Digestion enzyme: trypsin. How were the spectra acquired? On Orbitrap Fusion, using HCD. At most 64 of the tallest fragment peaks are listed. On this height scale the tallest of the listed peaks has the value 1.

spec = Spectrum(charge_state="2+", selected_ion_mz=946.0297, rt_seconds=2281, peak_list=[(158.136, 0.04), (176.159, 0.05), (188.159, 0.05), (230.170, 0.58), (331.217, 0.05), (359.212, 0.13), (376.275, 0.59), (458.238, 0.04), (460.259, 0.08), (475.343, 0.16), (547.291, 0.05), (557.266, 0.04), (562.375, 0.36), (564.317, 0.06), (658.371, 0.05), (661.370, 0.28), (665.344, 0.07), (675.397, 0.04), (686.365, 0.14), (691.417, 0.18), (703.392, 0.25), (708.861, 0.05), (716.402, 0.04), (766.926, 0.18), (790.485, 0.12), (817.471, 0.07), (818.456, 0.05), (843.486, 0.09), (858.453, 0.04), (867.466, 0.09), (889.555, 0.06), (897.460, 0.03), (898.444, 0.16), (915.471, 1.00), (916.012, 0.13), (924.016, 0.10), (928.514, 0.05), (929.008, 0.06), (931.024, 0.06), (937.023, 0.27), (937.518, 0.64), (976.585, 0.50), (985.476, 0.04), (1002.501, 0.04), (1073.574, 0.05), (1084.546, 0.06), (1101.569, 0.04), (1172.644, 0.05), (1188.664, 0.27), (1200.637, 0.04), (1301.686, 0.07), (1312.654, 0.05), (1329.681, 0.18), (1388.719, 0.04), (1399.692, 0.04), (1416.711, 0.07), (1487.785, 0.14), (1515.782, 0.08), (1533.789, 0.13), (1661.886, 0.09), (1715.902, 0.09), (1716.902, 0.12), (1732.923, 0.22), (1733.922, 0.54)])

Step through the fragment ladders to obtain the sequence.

Precursor: m/z 946.0297; charge: 2+; neutral mass: 1890.045 Da.

With water plus a proton (19.018) as the starting point, the y ladder from the C-terminus reads:
y1 376.275: +357.257 = K(+229.16)
y2 475.343: +99.068 = V
y3 562.375: +87.032 = S
y4 691.417: +129.042 = E
y5 790.485: +99.068 = V
y6 889.555: +99.070 = V
y7 976.585: +87.030 = S
y9 1188.664: +212.079 = tentatively D + P, order unknown
Final y -> MH+: 702.39 = residues not identified by this step

Beginning at a proton (1.007), read the b ions from the N-terminus:
b1 359.212: +358.205 = E with the terminal +229.16
b2 460.259: +101.047 = T
b3 547.291: +87.032 = S
b4 703.392: +156.101 = R
b6 915.471: +212.079 = tentatively D + P, order unknown
b7 1002.501: +87.030 = S
b8 1101.569: +99.068 = V
b9 1200.637: +99.068 = V
b10 1329.681: +129.044 = E
b11 1416.711: +87.030 = S
b12 1515.782: +99.071 = V
From the final b ion to the full peptide (MH+, water subtracted): 357.26 = K(+229.16)

These steps get as far as [+229.1629]-ETSR(212.079 Da)SVVESVK[+229.1629], leaving the gaps open.

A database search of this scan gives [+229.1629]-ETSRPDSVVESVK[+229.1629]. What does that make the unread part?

Gap 212.079 -> PD (212.080)
The peptide's calculated mass is 1890.046 Da.

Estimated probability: 0.99
Annotated peaks:
mz,ion
376.275,y1
475.343,y2
562.375,y3
691.417,y4
790.485,y5
889.555,y6
976.585,y7
1188.664,y9
716.402,y11++
766.926,y12++
359.212,b1
460.259,b2
547.291,b3
703.392,b4
915.471,b6
458.238,b6++
1002.501,b7
1101.569,b8
1200.637,b9
1329.681,b10
665.344,b10++
1416.711,b11
708.861,b11++
1515.782,b12
686.365,b4-NH3
897.460,b6-H2O
898.444,b6-NH3
985.476,b7-NH3
1084.546,b8-NH3
1312.654,b10-NH3
1399.692,b11-NH3
331.217,a1
675.397,a4
1073.574,a8
1172.644,a9
1301.686,a10
1388.719,a11
1487.785,a12
937.023,precursor-H2O++
937.518,precursor-NH3++
230.170,whole tag